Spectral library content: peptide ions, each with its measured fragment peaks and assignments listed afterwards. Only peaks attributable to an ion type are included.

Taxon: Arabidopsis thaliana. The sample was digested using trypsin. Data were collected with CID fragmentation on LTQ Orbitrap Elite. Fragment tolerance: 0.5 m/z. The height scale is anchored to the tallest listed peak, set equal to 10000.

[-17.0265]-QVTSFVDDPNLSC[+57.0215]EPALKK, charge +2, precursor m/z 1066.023
399.4 / 674 = b4
528.4 / 562 = b5-18
556.6 / 2566 = y5
627.4 / 1410 = b6-18
645.6 / 1443 = b6
744.1 / 1333 = y13^2
845.7 / 324 = y7
847.4 / 845 = a8
932.9 / 2610 = y8
961.1 / 2256 = y17^2
1257.0 / 10000 = y11
1372.0 / 2864 = y12
1469.0 / 371 = y13-18
1486.9 / 826 = y13
1585.9 / 2825 = y14
Match confidence: firm